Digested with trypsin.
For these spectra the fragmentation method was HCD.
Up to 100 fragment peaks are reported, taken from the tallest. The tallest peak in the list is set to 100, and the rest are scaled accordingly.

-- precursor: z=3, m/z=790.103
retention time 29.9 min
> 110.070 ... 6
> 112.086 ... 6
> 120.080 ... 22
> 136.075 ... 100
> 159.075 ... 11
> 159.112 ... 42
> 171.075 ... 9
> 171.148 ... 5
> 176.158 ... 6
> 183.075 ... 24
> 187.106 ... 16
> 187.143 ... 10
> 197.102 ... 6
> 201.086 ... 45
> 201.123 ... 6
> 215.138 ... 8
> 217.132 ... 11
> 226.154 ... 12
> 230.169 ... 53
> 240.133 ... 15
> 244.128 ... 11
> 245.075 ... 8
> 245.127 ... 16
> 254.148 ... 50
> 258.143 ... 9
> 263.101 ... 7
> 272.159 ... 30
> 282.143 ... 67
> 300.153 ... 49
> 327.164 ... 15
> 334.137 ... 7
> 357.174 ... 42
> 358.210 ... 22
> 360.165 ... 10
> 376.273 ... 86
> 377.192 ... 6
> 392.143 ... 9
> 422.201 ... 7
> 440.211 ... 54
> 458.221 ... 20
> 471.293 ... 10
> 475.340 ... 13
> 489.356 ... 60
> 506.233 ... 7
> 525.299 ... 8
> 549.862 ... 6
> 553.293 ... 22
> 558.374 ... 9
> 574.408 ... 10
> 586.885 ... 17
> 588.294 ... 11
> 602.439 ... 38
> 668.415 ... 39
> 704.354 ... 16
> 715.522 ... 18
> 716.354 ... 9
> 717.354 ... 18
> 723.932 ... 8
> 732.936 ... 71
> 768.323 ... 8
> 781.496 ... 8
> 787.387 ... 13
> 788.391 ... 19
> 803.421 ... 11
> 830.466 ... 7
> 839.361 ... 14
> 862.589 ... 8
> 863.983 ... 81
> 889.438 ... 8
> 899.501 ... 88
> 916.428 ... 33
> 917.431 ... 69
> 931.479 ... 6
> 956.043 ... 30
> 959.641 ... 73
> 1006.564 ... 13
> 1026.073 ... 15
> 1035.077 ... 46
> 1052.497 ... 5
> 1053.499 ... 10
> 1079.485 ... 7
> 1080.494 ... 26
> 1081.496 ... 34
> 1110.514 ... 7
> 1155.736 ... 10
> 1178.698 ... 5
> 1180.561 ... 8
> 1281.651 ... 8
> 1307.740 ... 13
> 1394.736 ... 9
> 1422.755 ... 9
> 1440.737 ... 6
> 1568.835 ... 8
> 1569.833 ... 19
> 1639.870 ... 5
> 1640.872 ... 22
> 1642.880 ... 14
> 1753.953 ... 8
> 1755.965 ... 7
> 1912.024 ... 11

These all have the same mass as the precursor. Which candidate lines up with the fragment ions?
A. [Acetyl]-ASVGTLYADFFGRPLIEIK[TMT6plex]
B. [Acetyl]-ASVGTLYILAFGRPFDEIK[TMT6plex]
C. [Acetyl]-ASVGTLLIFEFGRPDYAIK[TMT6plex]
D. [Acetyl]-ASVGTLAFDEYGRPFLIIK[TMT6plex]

D

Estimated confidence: 99%
Fragment assignments: 376.273 -> y1 | 489.356 -> y2 | 602.439 -> y3 | 715.522 -> y4 | 862.589 -> y5 | 959.641 -> y6 | 558.374 -> y7++ | 586.885 -> y8++ | 668.415 -> y9++ | 732.936 -> y10++ | 863.983 -> y12++ | 899.501 -> y13++ | 956.043 -> y14++ | 1006.564 -> y15++ | 1035.077 -> y16++ | 201.086 -> b2 | 300.153 -> b3 | 357.174 -> b4 | 458.221 -> b5 | 549.862 -> y7-NH3++ | 1155.736 -> y8-NH3 | 723.932 -> y10-H2O++ | 1026.073 -> y16-H2O++ | 183.075 -> b2-H2O | 282.143 -> b3-H2O | 440.211 -> b5-H2O | 553.293 -> b6-H2O | 931.479 -> b17-H2O++ | 272.159 -> a3 | 159.075 -> int GT | 159.112 -> int SV-CO | 187.106 -> int SV | 187.143 -> int TL-CO | 215.138 -> int TL | 217.132 -> int PF-CO | 240.133 -> int VGT-H2O | 244.128 -> int SVG | 245.075 -> int DE | 245.127 -> int PF | 258.143 -> int VGT | 263.101 -> int FD | 334.137 -> int AFD | 358.210 -> int PFL | 377.192 -> int YGR | 392.143 -> int FDE | 471.293 -> int PFLI | 506.233 -> int EYGR | 112.086 -> imm. R-NH3 | 120.080 -> imm. F | 136.075 -> imm. Y | 230.169 -> whole tag